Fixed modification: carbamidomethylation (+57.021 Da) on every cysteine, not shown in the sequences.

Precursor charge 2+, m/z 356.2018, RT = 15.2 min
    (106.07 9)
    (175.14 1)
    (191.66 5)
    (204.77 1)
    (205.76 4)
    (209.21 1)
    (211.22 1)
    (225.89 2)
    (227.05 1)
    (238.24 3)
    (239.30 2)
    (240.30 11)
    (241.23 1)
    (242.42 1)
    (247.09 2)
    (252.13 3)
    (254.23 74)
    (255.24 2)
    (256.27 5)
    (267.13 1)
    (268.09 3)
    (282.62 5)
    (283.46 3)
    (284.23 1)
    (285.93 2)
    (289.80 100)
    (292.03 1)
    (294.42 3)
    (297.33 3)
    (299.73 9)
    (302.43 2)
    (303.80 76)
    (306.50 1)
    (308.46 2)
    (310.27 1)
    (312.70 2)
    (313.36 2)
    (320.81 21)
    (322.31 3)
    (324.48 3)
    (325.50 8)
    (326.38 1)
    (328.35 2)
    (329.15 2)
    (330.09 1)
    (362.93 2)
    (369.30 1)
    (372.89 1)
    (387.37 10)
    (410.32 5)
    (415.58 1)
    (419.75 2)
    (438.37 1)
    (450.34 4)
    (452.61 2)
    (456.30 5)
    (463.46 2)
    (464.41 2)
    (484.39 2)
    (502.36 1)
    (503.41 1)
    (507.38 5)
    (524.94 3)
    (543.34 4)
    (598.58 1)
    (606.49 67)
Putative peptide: VRGPPVS - high
Mods: none; Calculated mass: 710.4075 Da; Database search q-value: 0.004; Taxon: Homo sapiens; Observed mass: 710.389 Da; Termini: one end was not made by the enzyme; Order not fixed by the main ion series: V1-R2, G3-P4
Labelled peaks: y1 (106.07), b2-H2O (238.24), b5^2 (254.23), b2 (256.27), b6^2 (303.80), b4 (410.32), y5 (456.30), b5 (507.38), b6 (606.49)

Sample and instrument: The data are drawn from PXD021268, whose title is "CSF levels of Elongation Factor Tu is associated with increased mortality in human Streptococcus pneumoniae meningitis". The sample analysed here came from Homo sapiens. Conditions of this sample: material: cerebrospinal fluid; clinical group: pneumococcal meningitis; time: hospital admission, before antibiotics. Digested with trypsin. Instrument: LTQ Orbitrap; fragmentation: CID. Fragment tolerance: 0.5 m/z.